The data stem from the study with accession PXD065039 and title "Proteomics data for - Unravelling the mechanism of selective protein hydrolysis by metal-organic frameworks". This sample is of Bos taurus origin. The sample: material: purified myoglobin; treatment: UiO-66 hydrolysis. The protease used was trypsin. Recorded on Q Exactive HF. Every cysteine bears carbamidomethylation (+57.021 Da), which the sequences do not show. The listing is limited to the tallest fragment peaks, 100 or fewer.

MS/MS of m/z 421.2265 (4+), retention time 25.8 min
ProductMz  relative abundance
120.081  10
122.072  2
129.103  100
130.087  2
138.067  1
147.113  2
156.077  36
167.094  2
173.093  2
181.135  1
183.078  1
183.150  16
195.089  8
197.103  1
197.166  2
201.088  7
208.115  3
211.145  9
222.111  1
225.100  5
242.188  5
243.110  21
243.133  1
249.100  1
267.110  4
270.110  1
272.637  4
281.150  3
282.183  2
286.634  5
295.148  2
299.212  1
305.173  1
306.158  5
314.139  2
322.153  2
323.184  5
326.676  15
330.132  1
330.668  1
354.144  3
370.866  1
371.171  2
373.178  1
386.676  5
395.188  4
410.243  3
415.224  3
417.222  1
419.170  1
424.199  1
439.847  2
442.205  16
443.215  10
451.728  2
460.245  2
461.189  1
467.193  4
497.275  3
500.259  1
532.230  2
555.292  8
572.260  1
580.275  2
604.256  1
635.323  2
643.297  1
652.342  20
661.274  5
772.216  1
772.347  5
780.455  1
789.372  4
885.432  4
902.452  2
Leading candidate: KGHHEAELKPLAQSH
P(correct): 0.99
Not ruled out: none
Modifications: none
Formula: C73H116N24O22
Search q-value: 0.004
Neutral mass: 1680.877 Da
Order taken from the database: K1-H3
Assignments: 156.077 -> y1 +H, 243.110 -> y2 +S, 371.171 -> y3 +Q, 442.205 -> y4 +A, 555.292 -> y5 +L, 652.342 -> y6 +P, 326.676 -> y6++, 323.184 -> b3 +KGH, 460.245 -> b4 +H, 295.148 -> b5++ +E, 197.103 -> b5+++, 330.668 -> b6++ +A, 789.372 -> b7 +E, 395.188 -> b7++, 902.452 -> b8 +L, 451.728 -> b8++, 138.067 -> y1-H2O, 225.100 -> y2-H2O, 354.144 -> y3-NH3, 424.199 -> y4-H2O, 635.323 -> y6-NH3, 305.173 -> b3-H2O, 306.158 -> b3-NH3, 443.215 -> b4-NH3, 222.111 -> b4-NH3++, 572.260 -> b5-NH3, 286.634 -> b5-NH3++, 643.297 -> b6-NH3, 322.153 -> b6-NH3++, 772.347 -> b7-NH3, 386.676 -> b7-NH3++, 885.432 -> b8-NH3, 167.094 -> int. GH-CO, 173.093 -> int. EA-CO, 183.078 -> int. EA-H2O, 183.150 -> int. PL-CO, 195.089 -> int. GH, 201.088 -> int. EA, 211.145 -> int. PL, 242.188 -> int. LK, 243.133 -> int. EL, 249.100 -> int. HE-H2O, 267.110 -> int. HE, 282.183 -> int. PLA, 330.132 -> int. EAE, 410.243 -> int. PLAQ, 461.189 -> int. GHHE, 467.193 -> int. HEAE, 497.275 -> int. PLAQS